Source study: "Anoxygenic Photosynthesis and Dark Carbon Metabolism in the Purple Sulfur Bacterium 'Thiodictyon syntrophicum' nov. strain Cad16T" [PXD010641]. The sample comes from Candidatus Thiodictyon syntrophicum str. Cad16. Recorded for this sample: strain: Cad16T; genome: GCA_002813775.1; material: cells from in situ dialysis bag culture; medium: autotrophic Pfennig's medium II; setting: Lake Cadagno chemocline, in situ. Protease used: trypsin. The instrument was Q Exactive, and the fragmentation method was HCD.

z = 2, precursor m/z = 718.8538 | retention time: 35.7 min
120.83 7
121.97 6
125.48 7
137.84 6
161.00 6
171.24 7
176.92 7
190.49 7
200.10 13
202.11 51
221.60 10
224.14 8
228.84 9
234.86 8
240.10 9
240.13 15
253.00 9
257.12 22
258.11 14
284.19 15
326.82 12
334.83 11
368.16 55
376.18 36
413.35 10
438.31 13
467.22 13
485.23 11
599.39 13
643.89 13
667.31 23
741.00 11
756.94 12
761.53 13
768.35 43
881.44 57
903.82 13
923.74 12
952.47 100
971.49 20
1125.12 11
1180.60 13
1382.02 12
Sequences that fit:
1) EGAQVALTYQNDK (firm, 99%)
Mods: none
Chemical formula: C61H97N17O23
Calculated monoisotopic mass: 1435.6943 Da
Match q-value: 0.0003
From protein: Enoyl-[acyl-carrier-protein] reductase [NADH] (THSYN_13045, A0A2K8U8C3)
Location: 31-43
Measured neutral mass: 1435.693 Da
Order not shown by the fragments: E1-A3, Q4-V5, Y9-Q10, N11-K13
Marked peaks: 376.18 y3, 667.31 y5, 768.35 y6, 881.44 y7, 952.47 y8, 258.11 b3, 485.23 b5, 240.10 b3-H2O, 368.16 b4-H2O, 467.22 b5-H2O, 200.10 int AQ, 257.12 int GAQ